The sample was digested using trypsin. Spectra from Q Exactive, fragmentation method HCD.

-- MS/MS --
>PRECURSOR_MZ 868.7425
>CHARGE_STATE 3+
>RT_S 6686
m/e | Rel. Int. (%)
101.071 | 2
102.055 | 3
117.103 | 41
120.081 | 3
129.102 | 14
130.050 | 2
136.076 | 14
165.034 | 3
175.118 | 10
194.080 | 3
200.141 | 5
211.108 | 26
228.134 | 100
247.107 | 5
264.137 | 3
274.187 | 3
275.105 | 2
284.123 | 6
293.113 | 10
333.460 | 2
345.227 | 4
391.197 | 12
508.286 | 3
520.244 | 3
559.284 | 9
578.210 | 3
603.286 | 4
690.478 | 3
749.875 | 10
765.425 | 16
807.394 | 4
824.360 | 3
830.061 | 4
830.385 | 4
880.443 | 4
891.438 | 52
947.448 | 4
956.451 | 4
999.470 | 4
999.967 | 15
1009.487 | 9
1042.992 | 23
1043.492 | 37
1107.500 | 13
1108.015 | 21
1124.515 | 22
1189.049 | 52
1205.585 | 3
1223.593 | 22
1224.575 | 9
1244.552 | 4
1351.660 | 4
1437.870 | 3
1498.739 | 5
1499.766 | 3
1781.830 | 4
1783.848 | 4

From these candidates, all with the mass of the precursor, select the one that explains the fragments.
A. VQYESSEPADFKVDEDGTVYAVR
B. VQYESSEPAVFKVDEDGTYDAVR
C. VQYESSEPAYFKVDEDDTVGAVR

Option A. Matched b and y ions by option: 21 for A, 12 for B and 12 for C.

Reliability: firm, 99%
Marked peaks: 101.071 = immonium Q; 102.055 = immonium E; 120.081 = immonium F; 136.076 = immonium Y; 175.118 = y1; 200.141 = a2; 211.108 = b2-17; 228.134 = b2; 274.187 = y2; 284.123 = PAD internal; 293.113 = YE internal; 345.227 = y3; 391.197 = b3; 508.286 = y4; 520.244 = b4; 559.284 = PADFK internal; 603.286 = y11-18(2+); 749.875 = y13(2+); 765.425 = y7; 807.394 = y14(2+); 880.443 = y8; 891.438 = y16(2+); 947.448 = y17-17(2+); 999.470 = y18(2+); 1009.487 = y9; 1042.992 = y19(2+); 1043.492 = y19(2+) iso1; 1107.500 = y20(2+); 1124.515 = y10; 1189.049 = y21(2+); 1205.585 = y11-18; 1223.593 = y11; 1244.552 = y22-17(2+); 1351.660 = y12; 1498.739 = y13